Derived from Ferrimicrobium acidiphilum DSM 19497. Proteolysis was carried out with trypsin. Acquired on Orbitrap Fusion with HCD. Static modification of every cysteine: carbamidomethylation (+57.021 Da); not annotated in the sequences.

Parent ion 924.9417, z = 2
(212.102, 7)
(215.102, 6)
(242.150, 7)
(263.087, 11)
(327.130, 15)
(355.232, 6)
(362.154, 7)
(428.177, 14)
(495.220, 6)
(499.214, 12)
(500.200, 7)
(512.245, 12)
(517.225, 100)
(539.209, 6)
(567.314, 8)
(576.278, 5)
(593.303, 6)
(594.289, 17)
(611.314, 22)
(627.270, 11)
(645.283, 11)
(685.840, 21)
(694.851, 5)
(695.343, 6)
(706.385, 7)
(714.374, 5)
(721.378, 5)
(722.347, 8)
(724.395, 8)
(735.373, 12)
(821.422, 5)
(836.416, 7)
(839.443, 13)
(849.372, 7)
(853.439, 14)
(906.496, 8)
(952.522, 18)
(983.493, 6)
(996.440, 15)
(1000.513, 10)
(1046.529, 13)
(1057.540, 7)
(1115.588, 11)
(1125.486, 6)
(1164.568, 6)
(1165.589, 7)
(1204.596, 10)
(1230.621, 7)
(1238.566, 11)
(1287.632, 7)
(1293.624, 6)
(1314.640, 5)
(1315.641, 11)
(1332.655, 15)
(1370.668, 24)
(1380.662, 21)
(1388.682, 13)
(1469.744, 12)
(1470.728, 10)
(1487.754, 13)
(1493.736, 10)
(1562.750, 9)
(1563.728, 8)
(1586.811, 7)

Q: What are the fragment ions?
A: 212.10: int. NP; 327.13: int. PND; 428.18: int. PNDT; 495.22: b6-NH3; 499.21: y5-H2O; 500.20: y5-NH3; 512.25: b6; 517.23: y5; 567.31: int. PGAVLE; 593.30: b7-H2O; 594.29: b7-NH3; 611.31: b7; 627.27: y6-H2O; 645.28: y6; 706.39: b8-H2O; 724.40: b8; 836.42: b9-NH3; 849.37: y8; 853.44: b9; 996.44: y9; 1000.51: b10; 1057.54: b11; 1125.49: y10; 1204.60: b12; 1238.57: y11; 1314.64: b13-H2O; 1315.64: b13-NH3; 1332.66: b13; 1562.75: y15

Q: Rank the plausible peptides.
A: ATNPGAVLEFGFQPNDTA [99%]

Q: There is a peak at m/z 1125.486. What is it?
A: m/z 1125.486 = y10; the last 10 residues (EFGFQPNDTA), charge 1+.

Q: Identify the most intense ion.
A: Ion y5 is the peak at m/z 517.225: the last 5 residues (PNDTA), charge 1+.

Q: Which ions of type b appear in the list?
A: b6, b7, b8, b9, b10, b11, b12 and b13.